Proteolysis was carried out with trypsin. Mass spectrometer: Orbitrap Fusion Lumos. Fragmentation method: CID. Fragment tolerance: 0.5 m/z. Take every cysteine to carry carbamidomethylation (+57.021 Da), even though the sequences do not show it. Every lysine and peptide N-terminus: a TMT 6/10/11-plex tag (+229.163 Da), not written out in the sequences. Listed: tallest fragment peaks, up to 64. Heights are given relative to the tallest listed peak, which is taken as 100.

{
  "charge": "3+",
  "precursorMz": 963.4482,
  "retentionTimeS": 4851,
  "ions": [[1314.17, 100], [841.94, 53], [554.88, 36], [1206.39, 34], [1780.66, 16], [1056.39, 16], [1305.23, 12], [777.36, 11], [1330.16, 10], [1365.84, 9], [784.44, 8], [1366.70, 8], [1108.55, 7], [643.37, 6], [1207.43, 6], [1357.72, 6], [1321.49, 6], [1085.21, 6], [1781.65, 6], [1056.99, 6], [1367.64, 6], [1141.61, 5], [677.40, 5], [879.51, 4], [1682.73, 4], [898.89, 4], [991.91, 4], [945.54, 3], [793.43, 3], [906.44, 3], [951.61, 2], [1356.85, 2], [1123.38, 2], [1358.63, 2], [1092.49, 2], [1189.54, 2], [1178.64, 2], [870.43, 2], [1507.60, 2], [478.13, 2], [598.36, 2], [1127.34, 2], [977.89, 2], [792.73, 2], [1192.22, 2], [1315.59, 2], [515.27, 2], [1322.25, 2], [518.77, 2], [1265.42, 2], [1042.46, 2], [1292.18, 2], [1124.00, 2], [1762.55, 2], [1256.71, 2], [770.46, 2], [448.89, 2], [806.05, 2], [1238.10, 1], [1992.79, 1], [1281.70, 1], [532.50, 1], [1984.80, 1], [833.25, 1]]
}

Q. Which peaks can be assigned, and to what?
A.
y4 478.13
y7 777.36
y8 906.44
y9 1092.49
y10 1206.39
y11 1321.49
y13 1507.60
y15 1780.66
y17 1992.79
y19(2+) 1123.38
b3 515.27
b4 643.37
b8 1108.55
b8(2+) 554.88
b12(2+) 784.44
b13 1682.73
b13(2+) 841.94
b14(2+) 898.89
b15(2+) 991.91
b16(2+) 1056.39
b17(2+) 1085.21
b18(2+) 1141.61
b21(2+) 1314.17
b22(2+) 1357.72
y10-NH3 1189.54
b6-NH3 879.51
b21-H2O(2+) 1305.23
y10 iso1 1207.43
y15 iso1 1781.65

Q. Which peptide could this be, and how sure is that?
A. PSTQPRPDSWGEDNWEGLETDSR - 99%

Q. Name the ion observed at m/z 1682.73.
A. m/z 1682.73 corresponds to b13, i.e. the first 13 residues (PSTQPRPDSWGED), charge 1+.

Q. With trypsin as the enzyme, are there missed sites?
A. No.

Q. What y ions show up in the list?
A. y4, y7, y8, y9, y10, y11, y13, y15, y17 and y19.

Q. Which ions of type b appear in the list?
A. b3, b4, b8, b12, b13, b14, b15, b16, b17, b18, b21 and b22.